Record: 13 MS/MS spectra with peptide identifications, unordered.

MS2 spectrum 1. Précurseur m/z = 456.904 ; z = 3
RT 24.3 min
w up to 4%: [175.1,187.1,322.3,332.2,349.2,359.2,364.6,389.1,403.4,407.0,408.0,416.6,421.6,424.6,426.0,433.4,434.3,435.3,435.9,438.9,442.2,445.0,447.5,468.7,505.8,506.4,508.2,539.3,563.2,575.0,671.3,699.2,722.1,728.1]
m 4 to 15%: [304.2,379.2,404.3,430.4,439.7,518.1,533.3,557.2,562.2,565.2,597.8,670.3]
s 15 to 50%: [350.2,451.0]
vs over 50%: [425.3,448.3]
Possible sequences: {"(+229.16)-EPTIHEEER": "99%"}
Marked peaks: 175.1 -> y1 | 304.2 -> y2 | 350.2 -> y5^2 | 359.2 -> b1 | 404.3 -> b5^2 | 448.3 -> y7-18^2 | 451.0 -> parent-18^3 | 468.7 -> b6^2 | 505.8 -> y8^2 | 533.3 -> b7^2 | 557.2 -> b3 | 562.2 -> y4 | 563.2 -> y4 iso1 | 597.8 -> b8^2 | 670.3 -> b4 | 671.3 -> b4 iso1 | 699.2 -> y5

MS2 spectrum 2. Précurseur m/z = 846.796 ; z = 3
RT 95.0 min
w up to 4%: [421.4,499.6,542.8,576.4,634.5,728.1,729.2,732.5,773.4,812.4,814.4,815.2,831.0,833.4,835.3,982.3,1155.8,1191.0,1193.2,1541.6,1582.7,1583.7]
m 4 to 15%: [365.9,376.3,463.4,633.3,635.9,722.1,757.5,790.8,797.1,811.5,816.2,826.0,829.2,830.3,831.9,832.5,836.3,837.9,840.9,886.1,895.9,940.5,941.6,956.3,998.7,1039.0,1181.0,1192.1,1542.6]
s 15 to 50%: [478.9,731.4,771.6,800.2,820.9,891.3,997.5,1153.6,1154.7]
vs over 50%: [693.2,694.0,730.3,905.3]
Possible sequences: {"(+229.16)-RTPQEDQWDGVGPIPGLSK(+229.16)": "99%"}
Marked peaks: 365.9 -> y5^2 | 376.3 -> y1 | 478.9 -> b6^2 | 542.8 -> b7^2 | 576.4 -> y3 | 633.3 -> y4 | 634.5 -> y4 iso1 | 635.9 -> b8^2 | 693.2 -> b9^2 | 722.1 -> b10^2 | 730.3 -> y5 | 731.4 -> y5 iso1 | 771.6 -> b11^2 | 790.8 -> b12-18^2 | 800.2 -> b12^2 | 895.9 -> b14-18^2 | 905.3 -> b14^2 | 940.5 -> y7 | 941.6 -> y7 iso1 | 956.3 -> b6 | 997.5 -> y8 | 1153.6 -> y10 | 1154.7 -> y10 iso1 | 1541.6 -> b11 | 1542.6 -> b11 iso1 | 1582.7 -> y13 | 1583.7 -> y13 iso1

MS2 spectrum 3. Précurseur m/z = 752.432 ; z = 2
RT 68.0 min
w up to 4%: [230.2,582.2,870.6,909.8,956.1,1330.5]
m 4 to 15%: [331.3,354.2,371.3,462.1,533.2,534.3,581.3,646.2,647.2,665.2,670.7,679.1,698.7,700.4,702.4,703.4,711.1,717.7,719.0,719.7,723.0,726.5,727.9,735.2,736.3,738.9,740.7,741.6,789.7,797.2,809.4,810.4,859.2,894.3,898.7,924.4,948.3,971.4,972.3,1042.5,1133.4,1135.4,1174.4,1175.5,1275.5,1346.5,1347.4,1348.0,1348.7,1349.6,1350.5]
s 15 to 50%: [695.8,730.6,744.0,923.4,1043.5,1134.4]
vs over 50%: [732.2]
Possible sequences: {"(+229.16)-TMALYNPIPVR": "99%"}
Marked peaks: 354.2 -> y3-17 | 462.1 -> b2 | 533.2 -> b3 | 534.3 -> b3 iso1 | 581.3 -> y5 | 582.2 -> y5 iso1 | 646.2 -> b4 | 809.4 -> b5 | 923.4 -> b6 | 971.4 -> y8 | 1042.5 -> y9 | 1133.4 -> b8

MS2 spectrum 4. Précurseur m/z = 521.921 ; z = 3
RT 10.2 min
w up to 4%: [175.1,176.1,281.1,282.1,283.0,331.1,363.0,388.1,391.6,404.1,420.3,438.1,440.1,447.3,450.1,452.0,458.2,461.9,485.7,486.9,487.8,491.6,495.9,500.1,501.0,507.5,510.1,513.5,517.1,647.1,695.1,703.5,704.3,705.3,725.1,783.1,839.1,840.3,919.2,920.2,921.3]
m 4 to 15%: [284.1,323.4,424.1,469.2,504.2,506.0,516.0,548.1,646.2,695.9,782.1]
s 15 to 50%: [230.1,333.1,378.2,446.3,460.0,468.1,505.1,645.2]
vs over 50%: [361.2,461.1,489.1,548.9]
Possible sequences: {"(+229.16)-THPC(+57.02)GHPC(+57.02)GGVR": "99%"}
Marked peaks: 175.1 -> y1 | 283.0 -> b3^2 | 323.4 -> y6^2 | 363.0 -> b4^2 | 388.1 -> y4 | 440.1 -> a2 | 450.1 -> b2-18 | 460.0 -> b6^2 | 468.1 -> b2 | 469.2 -> b2 iso1 | 516.0 -> parent-18^3 | 548.1 -> y5 | 548.9 -> y10^2 | 645.2 -> y6 | 646.2 -> y6 iso1 | 919.2 -> b6 | 920.2 -> b6 iso1

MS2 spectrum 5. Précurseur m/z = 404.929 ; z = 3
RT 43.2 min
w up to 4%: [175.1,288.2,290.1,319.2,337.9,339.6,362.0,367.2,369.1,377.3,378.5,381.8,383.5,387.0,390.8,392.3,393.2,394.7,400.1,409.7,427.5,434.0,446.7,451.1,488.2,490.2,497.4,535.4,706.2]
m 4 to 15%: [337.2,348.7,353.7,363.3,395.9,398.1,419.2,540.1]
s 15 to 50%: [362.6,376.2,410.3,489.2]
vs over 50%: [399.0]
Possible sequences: {"(+229.16)-VPNPSLK(+229.16)": "90%"}
Marked peaks: 337.2 -> y4^2 | 353.7 -> b5-18^2 | 362.6 -> b5^2 | 376.2 -> y1 | 377.3 -> y1 iso1 | 398.1 -> a2 | 399.0 -> parent-18^3 | 410.3 -> b6-18^2 | 419.2 -> b6^2 | 489.2 -> y2 | 490.2 -> y2 iso1 | 540.1 -> b3 | 706.2 -> b5-18

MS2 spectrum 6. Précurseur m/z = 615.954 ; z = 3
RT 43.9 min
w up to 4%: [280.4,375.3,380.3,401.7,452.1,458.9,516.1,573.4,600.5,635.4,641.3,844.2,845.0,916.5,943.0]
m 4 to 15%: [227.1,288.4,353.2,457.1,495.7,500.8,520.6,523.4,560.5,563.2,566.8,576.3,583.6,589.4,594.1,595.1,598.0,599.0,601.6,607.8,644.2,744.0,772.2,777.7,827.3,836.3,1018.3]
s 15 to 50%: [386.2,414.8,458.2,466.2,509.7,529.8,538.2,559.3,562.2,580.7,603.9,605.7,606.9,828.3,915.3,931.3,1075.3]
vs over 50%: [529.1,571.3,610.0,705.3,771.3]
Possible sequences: {"(+229.16)-DAC(+57.02)EPESGPDPSTVR": "99%"}
Marked peaks: 386.2 -> y7^2 | 414.8 -> y8^2 | 458.2 -> y9^2 | 466.2 -> b6^2 | 509.7 -> b7^2 | 529.1 -> b8-18^2 | 538.2 -> b8^2 | 559.3 -> y5 | 562.2 -> y11-18^2 | 571.3 -> y11^2 | 576.3 -> b3 | 610.0 -> parent-18^3 | 644.2 -> b10^2 | 705.3 -> b4 | 771.3 -> y7 | 772.2 -> y7 iso1 | 777.7 -> b13-18^2 | 827.3 -> b14-18^2 | 828.3 -> y8 | 836.3 -> b14^2 | 915.3 -> y9 | 916.5 -> y9 iso1 | 931.3 -> b6 | 1018.3 -> b7 | 1075.3 -> b8

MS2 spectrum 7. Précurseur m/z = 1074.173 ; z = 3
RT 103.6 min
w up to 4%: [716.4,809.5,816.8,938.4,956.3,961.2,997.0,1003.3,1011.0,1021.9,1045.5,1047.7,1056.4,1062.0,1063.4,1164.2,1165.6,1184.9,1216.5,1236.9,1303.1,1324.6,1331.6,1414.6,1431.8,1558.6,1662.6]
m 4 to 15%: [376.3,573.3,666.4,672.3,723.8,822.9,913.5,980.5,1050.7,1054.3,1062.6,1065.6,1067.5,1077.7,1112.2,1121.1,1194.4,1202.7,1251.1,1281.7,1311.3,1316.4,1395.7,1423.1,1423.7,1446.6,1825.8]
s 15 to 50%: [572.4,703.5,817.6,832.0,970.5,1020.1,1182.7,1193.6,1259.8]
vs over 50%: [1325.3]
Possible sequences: {"(+229.16)-TLLDHEYDDDSEYNVDSYNMPVK(+229.16)": "99%"}
Marked peaks: 376.3 -> y1 | 572.4 -> y3 | 573.3 -> y3 iso1 | 666.4 -> b9^2 | 672.3 -> b4 | 703.5 -> y4 | 723.8 -> b10^2 | 809.5 -> b5 | 817.6 -> y5 | 822.9 -> b12-18^2 | 832.0 -> b12^2 | 913.5 -> b13^2 | 938.4 -> b6 | 970.5 -> b14^2 | 980.5 -> y6 | 1011.0 -> b15-18^2 | 1020.1 -> b15^2 | 1067.5 -> y7 | 1077.7 -> b16^2 | 1112.2 -> b17-18^2 | 1121.1 -> b17^2 | 1165.6 -> y8-17 | 1182.7 -> y8 | 1193.6 -> b18-18^2 | 1202.7 -> b18^2 | 1216.5 -> b8 | 1259.8 -> b19^2 | 1281.7 -> y9 | 1316.4 -> b20-18^2 or b20-17^2 | 1325.3 -> b20^2 | 1331.6 -> b9 | 1395.7 -> y10 | 1423.1 -> b22^2 | 1446.6 -> b10 | 1558.6 -> y11 | 1662.6 -> b12 | 1825.8 -> b13

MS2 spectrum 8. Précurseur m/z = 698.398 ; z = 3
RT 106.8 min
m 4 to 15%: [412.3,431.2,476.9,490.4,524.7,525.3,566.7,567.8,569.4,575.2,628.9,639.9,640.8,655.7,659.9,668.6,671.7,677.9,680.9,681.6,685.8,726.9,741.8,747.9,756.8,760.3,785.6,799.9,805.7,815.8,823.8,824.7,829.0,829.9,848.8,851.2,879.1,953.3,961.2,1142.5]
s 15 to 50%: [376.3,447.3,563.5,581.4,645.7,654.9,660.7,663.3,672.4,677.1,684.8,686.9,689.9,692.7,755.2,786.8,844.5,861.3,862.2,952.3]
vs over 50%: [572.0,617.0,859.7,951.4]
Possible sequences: {"(+229.16)-FAVLYQPLAGNDQAK(+229.16)": "99%"}
Marked peaks: 376.3 -> y1 | 447.3 -> y2 | 572.0 -> y9^2 | 575.2 -> y3 | 581.4 -> b8^2 | 617.0 -> b9^2 | 645.7 -> b10^2 | 672.4 -> y4-18 | 692.7 -> parent-18^3 | 844.5 -> y6-17 | 859.7 -> b14^2 | 861.3 -> y6 | 862.2 -> y6 iso1 | 951.4 -> b6 | 952.3 -> b6 iso1 | 1142.5 -> y9

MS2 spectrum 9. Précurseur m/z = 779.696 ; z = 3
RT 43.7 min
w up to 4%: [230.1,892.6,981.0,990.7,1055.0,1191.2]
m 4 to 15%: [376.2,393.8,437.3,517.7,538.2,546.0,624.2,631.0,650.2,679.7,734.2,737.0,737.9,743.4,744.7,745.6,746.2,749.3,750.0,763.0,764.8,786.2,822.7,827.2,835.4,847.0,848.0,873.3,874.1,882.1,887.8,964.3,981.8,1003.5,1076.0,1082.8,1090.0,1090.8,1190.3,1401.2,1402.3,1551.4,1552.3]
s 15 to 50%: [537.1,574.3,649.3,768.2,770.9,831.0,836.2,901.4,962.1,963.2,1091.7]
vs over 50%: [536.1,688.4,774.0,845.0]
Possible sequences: {"(+229.16)-TNEC(+57.02)LDNNGGC(+57.02)SHIC(+57.02)K(+229.16)": "99%"}
Marked peaks: 376.2 -> y1 | 393.8 -> y4^2 | 437.3 -> y5^2 | 536.1 -> y2 | 537.1 -> y2 iso1 | 546.0 -> y7^2 or a3 | 574.3 -> b3 or y8^2 | 624.2 -> b9^2 | 649.3 -> y3 | 650.2 -> y3 iso1 | 679.7 -> y10-17^2 or y10-18^2 | 688.4 -> y10^2 | 734.2 -> b4 | 768.2 -> y4-18 | 786.2 -> y4 | 836.2 -> b13-17^2 or b13-18^2 | 845.0 -> b13^2 | 901.4 -> b14^2 | 962.1 -> b6 | 981.8 -> b15^2 | 1190.3 -> b8 | 1191.2 -> b8 iso1 | 1551.4 -> b12 | 1552.3 -> b12 iso1

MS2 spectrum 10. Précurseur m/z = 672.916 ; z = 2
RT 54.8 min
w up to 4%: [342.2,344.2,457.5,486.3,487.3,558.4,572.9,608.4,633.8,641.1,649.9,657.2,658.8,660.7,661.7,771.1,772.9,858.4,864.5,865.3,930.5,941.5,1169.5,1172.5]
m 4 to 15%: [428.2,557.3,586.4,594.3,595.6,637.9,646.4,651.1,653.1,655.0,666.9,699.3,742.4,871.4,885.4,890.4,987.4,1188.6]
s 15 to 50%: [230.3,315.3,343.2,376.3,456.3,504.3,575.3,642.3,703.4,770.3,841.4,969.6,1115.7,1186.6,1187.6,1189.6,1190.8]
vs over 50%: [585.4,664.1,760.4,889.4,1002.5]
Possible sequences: {"(+229.16)-IIEGGAAQK(+229.16)": "99%"}
Marked peaks: 343.2 -> b1 | 376.3 -> y1 | 428.2 -> a2 | 456.3 -> b2 | 457.5 -> b2 iso1 | 486.3 -> y2-18 | 487.3 -> y2-17 | 504.3 -> y2 | 575.3 -> y3 | 585.4 -> b3 | 586.4 -> b3 iso1 | 642.3 -> b4 | 646.4 -> y4 | 664.1 -> parent-18^2 | 699.3 -> b5 | 703.4 -> y5 | 760.4 -> y6 | 770.3 -> b6 | 841.4 -> b7 | 871.4 -> y7-18 | 889.4 -> y7 | 890.4 -> y7 iso1 | 941.5 -> a8 | 969.6 -> b8 | 1002.5 -> y8

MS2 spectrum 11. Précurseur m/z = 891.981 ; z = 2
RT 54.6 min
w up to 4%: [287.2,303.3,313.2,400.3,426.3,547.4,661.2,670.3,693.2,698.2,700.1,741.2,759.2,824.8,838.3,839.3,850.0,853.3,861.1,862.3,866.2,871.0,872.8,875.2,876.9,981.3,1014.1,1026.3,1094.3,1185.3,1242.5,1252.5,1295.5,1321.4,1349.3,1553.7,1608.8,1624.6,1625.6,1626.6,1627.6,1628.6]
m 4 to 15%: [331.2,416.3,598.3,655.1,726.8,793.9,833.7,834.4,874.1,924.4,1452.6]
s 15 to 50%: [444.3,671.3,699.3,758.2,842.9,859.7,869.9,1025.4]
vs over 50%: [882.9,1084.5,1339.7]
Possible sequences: {"(+229.16)-TLPGTPGATPPASGSSR": "99%"}
Marked peaks: 303.3 -> a1 | 331.2 -> b1 | 416.3 -> a2 | 426.3 -> b2-18 | 444.3 -> b2 | 598.3 -> b4 | 661.2 -> y7 | 671.3 -> a5 | 699.3 -> b5 | 726.8 -> y16^2 | 741.2 -> y8-17 | 758.2 -> y8 | 759.2 -> y8 iso1 | 853.3 -> b7 | 859.7 -> y9 | 882.9 -> parent-18^2 | 924.4 -> b8 | 1025.4 -> b9 | 1026.3 -> b9 iso1 | 1084.5 -> y12 | 1242.5 -> y14 | 1321.4 -> y15-18 | 1339.7 -> y15 | 1452.6 -> y16 | 1608.8 -> b16

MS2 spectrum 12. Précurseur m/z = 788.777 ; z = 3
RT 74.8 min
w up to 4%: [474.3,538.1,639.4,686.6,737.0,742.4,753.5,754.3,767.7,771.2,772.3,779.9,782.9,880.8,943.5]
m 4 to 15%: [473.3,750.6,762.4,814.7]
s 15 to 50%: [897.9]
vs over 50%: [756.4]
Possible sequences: {"(+229.16)-SEGITK(+229.16)PSLQQPS(+79.97)PK(+229.16)": "90%"}
Marked peaks: 473.3 -> y2 | 474.3 -> y2 iso1 | 538.1 -> b6^2 | 639.4 -> y4-98 | 750.6 -> b10^2 | 756.4 -> parent-98^3 | 814.7 -> b11^2 | 897.9 -> b13-98^2

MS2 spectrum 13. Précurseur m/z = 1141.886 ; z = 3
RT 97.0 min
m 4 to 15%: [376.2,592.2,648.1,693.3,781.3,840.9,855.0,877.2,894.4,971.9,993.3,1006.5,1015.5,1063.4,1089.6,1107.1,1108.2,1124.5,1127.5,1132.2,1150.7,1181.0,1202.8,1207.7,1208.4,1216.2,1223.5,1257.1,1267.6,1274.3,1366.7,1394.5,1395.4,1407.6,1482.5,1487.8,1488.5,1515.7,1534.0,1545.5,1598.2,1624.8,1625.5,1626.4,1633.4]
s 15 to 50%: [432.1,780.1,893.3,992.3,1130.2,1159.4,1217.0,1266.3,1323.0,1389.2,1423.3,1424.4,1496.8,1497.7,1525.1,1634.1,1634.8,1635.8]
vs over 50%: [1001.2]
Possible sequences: {"(+229.16)-SDSETQTENSDREFSSPFSAVISTSEK(+229.16)": "99%"}
Marked peaks: 376.2 -> y1 | 432.1 -> b2 | 592.2 -> y3 | 648.1 -> b4 | 693.3 -> y4 | 780.1 -> y5 | 781.3 -> y5 iso1 | 855.0 -> b13^2 | 877.2 -> b6 | 893.3 -> y6 | 894.4 -> y6 iso1 | 971.9 -> b15^2 | 992.3 -> y7 | 993.3 -> y7 iso1 | 1001.2 -> y16^2 | 1015.5 -> b16^2 | 1063.4 -> y8 | 1107.1 -> b8 | 1108.2 -> b8 iso1 | 1150.7 -> y9 or y19-17^2 | 1159.4 -> y19^2 | 1181.0 -> b19^2 | 1216.2 -> b20^2 | 1223.5 -> y20^2 | 1257.1 -> b21-18^2 | 1266.3 -> b21^2 | 1274.3 -> y21^2 | 1323.0 -> b22^2 | 1394.5 -> y11 | 1395.4 -> y11 iso1 | 1407.6 -> b24-18^2 | 1423.3 -> b11 | 1424.4 -> b11 iso1 | 1496.8 -> y25^2 | 1525.1 -> b26^2

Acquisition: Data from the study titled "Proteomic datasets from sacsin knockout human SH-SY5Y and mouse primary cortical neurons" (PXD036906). Sample source (organism): Mus musculus. Protease: trypsin. Note that fragmentation was by CID. MS2 resolution: low (0.5 m/z tolerance).